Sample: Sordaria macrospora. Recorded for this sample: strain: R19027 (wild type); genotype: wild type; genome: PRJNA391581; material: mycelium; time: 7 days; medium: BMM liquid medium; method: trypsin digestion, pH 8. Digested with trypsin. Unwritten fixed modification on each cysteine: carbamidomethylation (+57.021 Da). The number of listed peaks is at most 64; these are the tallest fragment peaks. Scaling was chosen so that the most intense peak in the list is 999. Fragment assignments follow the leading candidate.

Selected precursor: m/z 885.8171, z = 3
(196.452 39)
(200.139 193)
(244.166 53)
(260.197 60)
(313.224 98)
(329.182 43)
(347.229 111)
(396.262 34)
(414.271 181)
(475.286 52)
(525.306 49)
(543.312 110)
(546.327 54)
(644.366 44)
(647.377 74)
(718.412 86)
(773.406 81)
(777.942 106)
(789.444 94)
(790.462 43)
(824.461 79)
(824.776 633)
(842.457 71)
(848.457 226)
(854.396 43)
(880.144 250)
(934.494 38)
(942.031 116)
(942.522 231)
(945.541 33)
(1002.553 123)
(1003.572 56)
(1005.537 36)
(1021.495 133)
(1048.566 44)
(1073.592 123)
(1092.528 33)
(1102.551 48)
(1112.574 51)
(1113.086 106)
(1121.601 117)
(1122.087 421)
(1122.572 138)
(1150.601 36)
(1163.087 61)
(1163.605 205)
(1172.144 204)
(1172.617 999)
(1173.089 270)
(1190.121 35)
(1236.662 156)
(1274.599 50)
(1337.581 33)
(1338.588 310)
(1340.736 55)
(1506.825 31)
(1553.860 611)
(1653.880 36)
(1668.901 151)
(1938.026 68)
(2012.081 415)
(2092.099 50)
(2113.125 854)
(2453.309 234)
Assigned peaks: 260.197 -> y2 +LK; 347.229 -> y3 +S; 475.286 -> y4 +Q; 546.327 -> y5 +A; 647.377 -> y6 +T; 718.412 -> y7 +A; 789.444 -> y8 +A; 945.541 -> y10 +GV; 1002.553 -> y11 +G; 1073.592 -> y12 +A; 1340.736 -> y15 +GPI; 1553.860 -> y17 +GR; 1668.901 -> y18 +D; 942.031 -> y20^2 +LT; 2012.081 -> y21 +E; 2113.125 -> y22 +T; 1121.601 -> y23^2 +E; 313.224 -> b3 +IAK; 414.271 -> b4 +T; 543.312 -> b5 +E; 644.366 -> b6 +T; 773.406 -> b7 +E; 1102.551 -> b10 +LTD; 1653.880 -> b16; 1938.026 -> b20; 1048.566 -> y22-NH3^2; 1112.574 -> y23-H2O^2; 1113.086 -> y23-NH3^2; 1163.087 -> y24-H2O^2; 1163.605 -> y24-NH3^2; 2453.309 -> y25-H2O; 396.262 -> b4-H2O; 525.306 -> b5-H2O; 2092.099 -> b22-H2O; 1190.121 -> b25-NH3^2; 880.144 -> prec-NH3^3; 200.139 -> AK internal; 329.182 -> QSL internal
Suggested sequence: IAKTETELTDGRGPIAGGVAATAQSLK
How sure: 99%
Modified residues: none; Chemical formula: C113H195N33O40; Theoretical neutral mass: 2654.4239 Da; Precursor error: +2.1 ppm; Matched intensity: 54%; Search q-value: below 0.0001; From protein: SMP domain-containing protein (SMACR_03184, A0A8S9A5M4); Organism: Sordaria macrospora; Observed mass: 2654.429 Da